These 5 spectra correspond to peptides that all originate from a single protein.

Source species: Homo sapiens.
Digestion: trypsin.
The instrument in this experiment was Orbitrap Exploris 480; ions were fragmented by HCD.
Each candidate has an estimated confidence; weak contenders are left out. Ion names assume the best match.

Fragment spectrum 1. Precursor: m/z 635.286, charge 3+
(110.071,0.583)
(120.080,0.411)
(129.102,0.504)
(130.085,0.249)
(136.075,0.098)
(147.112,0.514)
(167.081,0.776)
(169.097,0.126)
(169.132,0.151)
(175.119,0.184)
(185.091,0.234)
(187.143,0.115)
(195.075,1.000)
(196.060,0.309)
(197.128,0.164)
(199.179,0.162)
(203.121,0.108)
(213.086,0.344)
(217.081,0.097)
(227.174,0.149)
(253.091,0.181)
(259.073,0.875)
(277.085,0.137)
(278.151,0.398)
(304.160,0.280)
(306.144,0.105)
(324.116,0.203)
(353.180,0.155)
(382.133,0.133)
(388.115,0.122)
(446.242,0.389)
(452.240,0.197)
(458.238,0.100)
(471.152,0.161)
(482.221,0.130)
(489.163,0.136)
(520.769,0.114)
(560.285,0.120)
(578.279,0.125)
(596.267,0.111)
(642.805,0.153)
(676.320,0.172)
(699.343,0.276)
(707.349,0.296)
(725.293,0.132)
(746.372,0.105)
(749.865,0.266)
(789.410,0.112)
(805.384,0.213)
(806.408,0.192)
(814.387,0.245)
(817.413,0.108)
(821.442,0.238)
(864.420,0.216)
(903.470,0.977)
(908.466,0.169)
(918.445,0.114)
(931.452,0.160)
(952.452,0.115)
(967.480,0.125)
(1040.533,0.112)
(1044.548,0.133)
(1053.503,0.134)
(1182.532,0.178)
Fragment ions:
147.112 → y1
278.151 → y2
446.242 → y4
560.285 → y5
707.349 → y6
806.408 → y7
903.470 → y8
452.240 → y8^2
1040.533 → y9
520.769 → y9^2
578.279 → y10^2
642.805 → y11^2
699.343 → y12^2
749.865 → y13^2
814.387 → y14^2
277.085 → b2
129.102 → y1-18
130.085 → y1-17
805.384 → y14-18^2
213.086 → b2-64
259.073 → b2-18
388.115 → b3-18
489.163 → b4-18
169.097 → int(PA)
169.132 → int(PV-28)
197.128 → int(PV)
253.091 → int(DH)
382.133 → int(EDH)
458.238 → int(PVFN)
110.071 → imm(H)
120.080 → imm(F)
Matches:
1) EM[Oxidation]ETLEDHPVFNPAMK 0.99

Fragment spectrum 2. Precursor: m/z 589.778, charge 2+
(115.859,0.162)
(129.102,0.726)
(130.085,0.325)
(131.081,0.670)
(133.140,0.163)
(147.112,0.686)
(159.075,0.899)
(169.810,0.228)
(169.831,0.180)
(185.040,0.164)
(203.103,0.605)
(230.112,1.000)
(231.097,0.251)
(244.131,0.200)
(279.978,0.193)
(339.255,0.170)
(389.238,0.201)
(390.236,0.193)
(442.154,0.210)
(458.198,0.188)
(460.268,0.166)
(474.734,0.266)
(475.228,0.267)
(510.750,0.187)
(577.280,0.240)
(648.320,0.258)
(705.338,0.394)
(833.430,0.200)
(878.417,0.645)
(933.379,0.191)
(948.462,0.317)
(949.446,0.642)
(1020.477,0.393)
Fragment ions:
147.112 → y1
390.236 → y3
648.320 → y5
878.417 → y7
949.446 → y8
475.228 → y8^2
1020.477 → y9
510.750 → y9^2
159.075 → b2
230.112 → b3
129.102 → y1-18
130.085 → y1-17
244.131 → y2-18
131.081 → a2
203.103 → int(TE-28)
231.097 → int(TE)
Matches:
1) SAAATEEEKDK 0.99

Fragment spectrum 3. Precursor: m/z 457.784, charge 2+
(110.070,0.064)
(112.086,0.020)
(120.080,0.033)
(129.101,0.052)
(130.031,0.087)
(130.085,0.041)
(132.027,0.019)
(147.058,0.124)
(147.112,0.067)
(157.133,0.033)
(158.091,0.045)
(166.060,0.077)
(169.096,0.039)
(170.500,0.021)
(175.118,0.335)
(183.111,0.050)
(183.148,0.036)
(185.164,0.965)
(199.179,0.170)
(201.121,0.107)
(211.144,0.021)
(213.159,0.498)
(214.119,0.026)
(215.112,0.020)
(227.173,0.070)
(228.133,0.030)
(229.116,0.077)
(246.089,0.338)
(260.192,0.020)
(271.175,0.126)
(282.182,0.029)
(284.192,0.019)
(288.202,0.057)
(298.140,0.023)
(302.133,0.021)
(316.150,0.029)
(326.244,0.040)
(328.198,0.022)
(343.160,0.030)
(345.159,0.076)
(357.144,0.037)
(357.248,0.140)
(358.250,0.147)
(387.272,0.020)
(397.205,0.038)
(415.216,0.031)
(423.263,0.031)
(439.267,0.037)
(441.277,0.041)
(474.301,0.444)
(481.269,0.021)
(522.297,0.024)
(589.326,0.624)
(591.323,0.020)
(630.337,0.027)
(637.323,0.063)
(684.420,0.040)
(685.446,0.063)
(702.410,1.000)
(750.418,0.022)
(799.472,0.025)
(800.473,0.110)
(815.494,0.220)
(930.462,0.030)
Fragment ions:
175.118 → y1
288.202 → y2
387.272 → y3
474.301 → y4
589.326 → y5
702.410 → y6
815.494 → y7
213.159 → b2
326.244 → b3
158.091 → y1-17
271.175 → y2-17
185.164 → a2
199.179 → int(LI-28)
201.121 → int(ID-28)
227.173 → int(LI)
229.116 → int(ID)
298.140 → int(IDS-18)
302.133 → int(DSV)
316.150 → int(IDS)
415.216 → int(IDSV)
112.086 → imm(R-17)
Matches:
1) VLIDSVLR 0.99

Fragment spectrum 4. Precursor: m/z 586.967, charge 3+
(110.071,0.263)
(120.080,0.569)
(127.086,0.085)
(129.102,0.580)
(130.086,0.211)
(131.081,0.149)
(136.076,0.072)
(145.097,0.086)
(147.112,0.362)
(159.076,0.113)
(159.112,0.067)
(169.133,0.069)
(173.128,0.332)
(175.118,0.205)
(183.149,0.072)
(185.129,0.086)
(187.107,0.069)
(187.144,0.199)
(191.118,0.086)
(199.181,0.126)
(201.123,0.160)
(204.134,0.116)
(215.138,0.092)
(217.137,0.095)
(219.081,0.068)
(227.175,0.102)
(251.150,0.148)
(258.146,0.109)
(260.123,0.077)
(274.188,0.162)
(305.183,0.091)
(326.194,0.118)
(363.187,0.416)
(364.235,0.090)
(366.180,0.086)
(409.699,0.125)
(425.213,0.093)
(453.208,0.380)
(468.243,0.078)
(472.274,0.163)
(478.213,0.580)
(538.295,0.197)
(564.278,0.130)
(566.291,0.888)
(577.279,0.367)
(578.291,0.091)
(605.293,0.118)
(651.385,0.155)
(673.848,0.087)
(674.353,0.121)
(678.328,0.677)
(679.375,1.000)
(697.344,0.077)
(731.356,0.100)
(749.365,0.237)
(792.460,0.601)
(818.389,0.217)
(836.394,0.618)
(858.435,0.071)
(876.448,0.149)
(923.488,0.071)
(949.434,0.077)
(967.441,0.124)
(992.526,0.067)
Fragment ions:
147.112 → y1
363.187 → y3
478.213 → y4
577.279 → y5
678.328 → y6
749.365 → y7
836.394 → y8
967.441 → y9
453.208 → b4
566.291 → b5
679.375 → b6
792.460 → b7
129.102 → y1-18
130.086 → y1-17
258.146 → y2-18
731.356 → y7-18
366.180 → y7-18^2
818.389 → y8-18
409.699 → y8-18^2
949.434 → y9-18
992.526 → b9-18
425.213 → a4
538.295 → a5
651.385 → a6
131.081 → int(SA-28)
159.076 → int(SA)
173.128 → int(TV-28)
199.181 → int(LI-28)
201.123 → int(TV)
219.081 → int(MS)
227.175 → int(LI)
251.150 → int(LH)
260.123 → int(SAT)
364.235 → int(LHL)
110.071 → imm(H)
Matches:
1) SDLHLILMSATVDSEK 0.99

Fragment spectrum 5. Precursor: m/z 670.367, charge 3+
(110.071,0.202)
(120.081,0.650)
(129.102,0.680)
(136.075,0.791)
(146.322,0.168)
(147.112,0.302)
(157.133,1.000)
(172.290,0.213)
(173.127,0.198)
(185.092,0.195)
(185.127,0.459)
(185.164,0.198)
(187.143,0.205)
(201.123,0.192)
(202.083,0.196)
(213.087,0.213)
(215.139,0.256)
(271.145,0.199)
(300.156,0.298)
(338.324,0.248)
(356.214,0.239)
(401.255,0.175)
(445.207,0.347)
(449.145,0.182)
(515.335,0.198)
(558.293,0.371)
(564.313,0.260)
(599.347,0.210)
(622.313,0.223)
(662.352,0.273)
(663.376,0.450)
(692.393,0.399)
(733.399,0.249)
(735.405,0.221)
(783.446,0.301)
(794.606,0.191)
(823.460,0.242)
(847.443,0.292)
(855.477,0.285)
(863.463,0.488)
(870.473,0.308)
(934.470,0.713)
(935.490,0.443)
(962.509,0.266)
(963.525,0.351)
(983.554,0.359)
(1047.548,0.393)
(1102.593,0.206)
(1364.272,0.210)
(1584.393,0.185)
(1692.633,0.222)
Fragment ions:
515.335 → y4
662.352 → y5
733.399 → y6
847.443 → y7
934.470 → y8
1047.548 → y9
855.477 → y15^2
185.127 → b2
300.156 → b3
622.313 → b6
735.405 → b7
863.463 → b8
783.446 → y7-64
870.473 → y8-64
983.554 → y9-64
157.133 → a2
564.313 → int(PPQLQ)
663.376 → int(PPQLQV)
Matches:
1) ALDPPQLQVISNAM[Oxidation]NLLR 0.90

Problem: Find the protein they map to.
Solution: ATP-dependent RNA helicase DHX29 (DHX29, Q7Z478).

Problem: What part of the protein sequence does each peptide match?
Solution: EMETLEDHPVFNPAMK (303-318), SAAATEEEKDK (347-357), SDLHLILMSATVDSEK (726-741), ALDPPQLQVISNAMNLLR (1037-1054), VLIDSVLR (1334-1341).

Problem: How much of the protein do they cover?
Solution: 69 of the 1369 residues, or 5%.